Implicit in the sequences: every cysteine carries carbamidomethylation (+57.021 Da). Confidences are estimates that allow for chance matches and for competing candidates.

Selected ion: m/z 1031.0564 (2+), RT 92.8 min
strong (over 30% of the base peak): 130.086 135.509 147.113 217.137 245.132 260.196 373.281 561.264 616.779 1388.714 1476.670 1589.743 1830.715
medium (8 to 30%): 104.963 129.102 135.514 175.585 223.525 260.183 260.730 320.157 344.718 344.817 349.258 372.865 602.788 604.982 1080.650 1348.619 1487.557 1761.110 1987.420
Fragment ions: [(147.113, "y1"), (260.196, "y2"), (373.281, "y3"), (245.132, "b2"), (1348.619, "b12"), (1476.670, "b13"), (1589.743, "b14"), (129.102, "y1-18"), (130.086, "y1-17"), (217.137, "a2")]
Best candidate: MIPGFRDLTSDDQIVLLK
Probability correct: 0.90
Next best: none
Chemical formula: C92H153N23O28S
Precursor mass error: +0.3 ppm
Share of listed intensity explained: 38%
Cleavages seen: 7 of 17
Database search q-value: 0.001
Residues whose order the peaks leave open: M1-I2, P3-D12

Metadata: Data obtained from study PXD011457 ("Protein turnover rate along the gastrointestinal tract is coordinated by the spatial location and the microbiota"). Species: Mus musculus. The sample: fraction: SAX fraction pH 3. Protease used: trypsin. These are HCD spectra.